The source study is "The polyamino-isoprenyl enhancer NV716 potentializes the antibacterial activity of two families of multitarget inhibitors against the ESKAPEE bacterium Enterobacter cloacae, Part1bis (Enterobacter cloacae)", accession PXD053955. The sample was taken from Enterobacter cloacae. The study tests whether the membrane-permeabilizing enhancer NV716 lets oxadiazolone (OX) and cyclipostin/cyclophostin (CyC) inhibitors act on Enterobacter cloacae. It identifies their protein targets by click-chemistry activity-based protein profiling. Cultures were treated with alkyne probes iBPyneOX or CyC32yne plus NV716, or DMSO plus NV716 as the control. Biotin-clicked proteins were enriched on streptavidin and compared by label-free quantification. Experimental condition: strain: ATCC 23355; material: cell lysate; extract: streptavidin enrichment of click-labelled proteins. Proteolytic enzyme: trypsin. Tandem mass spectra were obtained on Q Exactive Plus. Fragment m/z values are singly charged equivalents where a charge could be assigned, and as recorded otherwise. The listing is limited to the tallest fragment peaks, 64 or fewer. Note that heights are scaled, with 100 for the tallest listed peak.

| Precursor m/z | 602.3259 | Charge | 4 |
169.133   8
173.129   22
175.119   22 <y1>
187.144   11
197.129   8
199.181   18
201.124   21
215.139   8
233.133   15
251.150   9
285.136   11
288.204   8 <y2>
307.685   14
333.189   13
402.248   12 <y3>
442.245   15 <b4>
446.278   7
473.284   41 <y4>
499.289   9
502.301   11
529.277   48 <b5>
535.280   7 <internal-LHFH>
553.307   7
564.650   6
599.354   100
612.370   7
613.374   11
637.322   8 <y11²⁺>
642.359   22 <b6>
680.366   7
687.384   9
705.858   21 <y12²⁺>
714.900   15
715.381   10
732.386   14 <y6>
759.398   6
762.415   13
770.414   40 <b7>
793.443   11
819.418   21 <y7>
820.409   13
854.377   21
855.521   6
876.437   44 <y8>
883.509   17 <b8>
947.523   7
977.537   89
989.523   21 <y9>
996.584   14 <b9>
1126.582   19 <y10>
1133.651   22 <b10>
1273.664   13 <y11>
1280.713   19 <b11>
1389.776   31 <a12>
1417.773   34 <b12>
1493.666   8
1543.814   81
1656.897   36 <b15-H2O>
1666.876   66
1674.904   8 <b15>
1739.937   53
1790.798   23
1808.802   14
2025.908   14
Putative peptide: GRLDSIQLLHFHLGSQMANIR [99%]
Calculated mass: 2405.2750 Da
Precursor error: -0.2 ppm
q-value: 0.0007
Order not fixed by the main ion series: G1-D4, Q16-M17